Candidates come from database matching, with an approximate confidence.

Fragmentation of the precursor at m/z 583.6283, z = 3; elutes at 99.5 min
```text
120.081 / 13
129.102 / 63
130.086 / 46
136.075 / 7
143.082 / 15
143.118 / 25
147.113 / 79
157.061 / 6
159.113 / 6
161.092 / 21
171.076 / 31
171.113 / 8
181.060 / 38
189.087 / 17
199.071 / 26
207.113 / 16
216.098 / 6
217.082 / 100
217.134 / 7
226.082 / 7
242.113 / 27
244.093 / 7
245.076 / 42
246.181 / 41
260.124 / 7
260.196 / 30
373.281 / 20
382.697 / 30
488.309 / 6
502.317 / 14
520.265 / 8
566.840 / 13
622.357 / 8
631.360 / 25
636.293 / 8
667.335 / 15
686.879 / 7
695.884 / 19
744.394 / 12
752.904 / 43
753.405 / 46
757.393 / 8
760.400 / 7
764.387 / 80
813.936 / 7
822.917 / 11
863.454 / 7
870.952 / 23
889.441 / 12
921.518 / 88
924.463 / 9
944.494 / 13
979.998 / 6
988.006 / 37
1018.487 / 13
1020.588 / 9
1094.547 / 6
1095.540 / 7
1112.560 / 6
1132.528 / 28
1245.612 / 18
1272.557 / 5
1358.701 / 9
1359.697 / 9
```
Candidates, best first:
  DENEEEFRVLDILK - high
Chemical formula: C76H121N19O28; Matched intensity: 42%; Bonds covered: 9 of 13; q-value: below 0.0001; Source protein: 28S ribosomal protein S35, mitochondrial (LOC113508990, A0A7E5X5V2); Position in protein: 36-49; Species: Trichoplusia ni; Neutral mass: 1747.863 Da; Order taken from the database: D1-E2, F7-L10
Fragment matches:
```text
120.081 / 13 F immonium
129.102 / 63 y1-H2O
130.086 / 46 y1-NH3
136.075 / 7 unassigned
143.082 / 15 unassigned
143.118 / 25 unassigned
147.113 / 79 y1
157.061 / 6 unassigned
159.113 / 6 unassigned
161.092 / 21 unassigned
171.076 / 31 unassigned
171.113 / 8 unassigned
181.060 / 38 unassigned
189.087 / 17 unassigned
199.071 / 26 unassigned
207.113 / 16 unassigned
216.098 / 6 unassigned
217.082 / 100 a2
217.134 / 7 unassigned
226.082 / 7 unassigned
242.113 / 27 unassigned
244.093 / 7 unassigned
245.076 / 42 b2
246.181 / 41 unassigned
260.124 / 7 unassigned
260.196 / 30 y2
373.281 / 20 y3
382.697 / 30 unassigned
488.309 / 6 y4
502.317 / 14 y8++
520.265 / 8 unassigned
566.840 / 13 y9++
622.357 / 8 y10-H2O++
631.360 / 25 y10++
636.293 / 8 unassigned
667.335 / 15 unassigned
686.879 / 7 y11-H2O++
695.884 / 19 y11++
744.394 / 12 y12-NH3++
752.904 / 43 y12++
753.405 / 46 y12++ M+1
757.393 / 8 unassigned
760.400 / 7 unassigned
764.387 / 80 unassigned
813.936 / 7 unassigned
822.917 / 11 unassigned
863.454 / 7 unassigned
870.952 / 23 unassigned
889.441 / 12 unassigned
921.518 / 88 unassigned
924.463 / 9 unassigned
944.494 / 13 unassigned
979.998 / 6 unassigned
988.006 / 37 unassigned
1018.487 / 13 unassigned
1020.588 / 9 unassigned
1094.547 / 6 unassigned
1095.540 / 7 unassigned
1112.560 / 6 unassigned
1132.528 / 28 unassigned
1245.612 / 18 unassigned
1272.557 / 5 unassigned
1358.701 / 9 unassigned
1359.697 / 9 unassigned
```

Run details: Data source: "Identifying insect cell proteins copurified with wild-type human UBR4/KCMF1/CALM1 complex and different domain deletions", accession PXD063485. The origin of the sample is Trichoplusia ni. Conditions of this sample: strain: High Five cells; material: purified recombinant human UBR4/KCMF1/CALM1 complex with copurified insect proteins; extract: HisTrap affinity and size-exclusion purification. enzyme=trypsin. The instrument was Orbitrap Exploris 480, and the fragmentation method was HCD.